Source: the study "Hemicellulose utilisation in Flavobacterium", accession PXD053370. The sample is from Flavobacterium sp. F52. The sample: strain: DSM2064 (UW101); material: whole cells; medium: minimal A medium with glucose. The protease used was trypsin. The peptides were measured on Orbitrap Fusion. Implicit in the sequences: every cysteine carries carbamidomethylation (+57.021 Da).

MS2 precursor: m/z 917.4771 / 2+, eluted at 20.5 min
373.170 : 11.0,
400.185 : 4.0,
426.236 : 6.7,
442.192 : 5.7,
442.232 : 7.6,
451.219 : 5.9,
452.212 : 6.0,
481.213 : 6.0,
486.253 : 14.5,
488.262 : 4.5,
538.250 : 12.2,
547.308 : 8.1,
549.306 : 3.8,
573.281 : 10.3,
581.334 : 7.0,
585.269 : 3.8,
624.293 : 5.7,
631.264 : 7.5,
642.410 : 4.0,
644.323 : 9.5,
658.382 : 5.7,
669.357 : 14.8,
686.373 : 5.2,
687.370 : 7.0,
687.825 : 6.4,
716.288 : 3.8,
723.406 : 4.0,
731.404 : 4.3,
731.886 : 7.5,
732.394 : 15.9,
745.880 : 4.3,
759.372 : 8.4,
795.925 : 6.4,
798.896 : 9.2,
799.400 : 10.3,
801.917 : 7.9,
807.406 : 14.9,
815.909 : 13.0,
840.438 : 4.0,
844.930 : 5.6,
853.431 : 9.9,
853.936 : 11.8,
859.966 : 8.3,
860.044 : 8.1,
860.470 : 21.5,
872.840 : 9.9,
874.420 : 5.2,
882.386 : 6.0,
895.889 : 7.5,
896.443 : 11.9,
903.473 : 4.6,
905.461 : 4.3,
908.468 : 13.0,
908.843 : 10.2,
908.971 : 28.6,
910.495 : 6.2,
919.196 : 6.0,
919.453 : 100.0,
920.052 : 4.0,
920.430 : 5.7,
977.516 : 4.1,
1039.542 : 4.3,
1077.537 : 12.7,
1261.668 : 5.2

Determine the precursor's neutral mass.
1832.940 Da. Working: subtract the proton mass 1.00728 from the m/z, then multiply by 2.

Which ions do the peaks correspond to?
547.308 (y5), 905.461 (y8 +SRD), 1077.537 (y10 +TA), 1261.668 (y12 +IA), 731.404 (y14^2+ +IS), 795.925 (y15^2+ +E), 859.966 (y16^2+ +K), 373.170 (b3 +DKE), 486.253 (b4 +I), 573.281 (b5 +S), 686.373 (b6 +I), 644.323 (b12^2+), 759.372 (b14^2+ +ET), 815.909 (b15^2+ +I), 669.357 (b6-NH3), 840.438 (b8-H2O), 807.406 (b15-NH3^2+), 908.468 (prec-H2O^2+), 908.971 (prec-NH3^2+)

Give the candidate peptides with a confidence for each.
DKEISIATASRDETIGK
Conf.: 0.99
Other possibilities: none found

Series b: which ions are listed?
b3, b4, b5, b6, b12, b14 and b15.